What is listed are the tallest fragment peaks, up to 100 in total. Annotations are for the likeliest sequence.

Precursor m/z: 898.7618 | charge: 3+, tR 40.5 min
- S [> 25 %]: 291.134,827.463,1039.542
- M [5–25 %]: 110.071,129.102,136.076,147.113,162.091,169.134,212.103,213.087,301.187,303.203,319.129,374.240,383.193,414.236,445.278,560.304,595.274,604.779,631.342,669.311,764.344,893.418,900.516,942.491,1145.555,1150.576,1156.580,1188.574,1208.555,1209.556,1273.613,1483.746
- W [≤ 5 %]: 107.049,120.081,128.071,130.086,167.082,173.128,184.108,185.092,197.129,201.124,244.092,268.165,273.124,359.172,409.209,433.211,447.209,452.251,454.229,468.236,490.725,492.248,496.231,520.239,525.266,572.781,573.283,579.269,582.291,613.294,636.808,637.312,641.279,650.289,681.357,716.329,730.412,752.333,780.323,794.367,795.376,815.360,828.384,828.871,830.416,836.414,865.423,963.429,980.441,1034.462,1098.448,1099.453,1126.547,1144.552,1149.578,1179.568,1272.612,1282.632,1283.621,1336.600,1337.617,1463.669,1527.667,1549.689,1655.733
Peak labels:
y1 +K: 147.113
y3 +GV: 303.203
y4 +A: 374.240
y5 +A: 445.278
y6 +D: 560.304
y7 +A: 631.342
y8 +V: 730.412
y9 +P: 827.463
y9^2: 414.236
y10 +D: 942.491
y11 +P: 1039.542
y13 +DQ: 1282.632
b8: 1099.453
b10^2 +LS: 650.289
b12 +LD: 1527.667
b12^2: 764.344
b13 +Q: 1655.733
y1-H2O: 129.102
y1-NH3: 130.086
y12-NH3: 1150.576
b10-H2O^2: 641.279
internal PVA: 268.165
internal PNF: 359.172
internal DPVA: 383.193
internal PDPV: 409.209
internal LDQP: 454.229
internal PNFH: 496.231
internal PVADAA: 525.266
internal PDPVAD: 595.274
imm. H: 110.071
imm. F: 120.081
imm. Y: 136.076
Leading candidate: [Carbamyl]-EYPNFHMHLSLDQPDPVADAAGVK
ID confidence: moderate
Neutral mass: 2693.264 Da

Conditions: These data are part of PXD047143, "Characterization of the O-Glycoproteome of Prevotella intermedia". The sample was prepared from Prevotella intermedia ATCC 25611 = DSM 20706. The sample: strain: ATCC 25611. Proteolytic enzyme: trypsin. MS instrument: Orbitrap Fusion Lumos.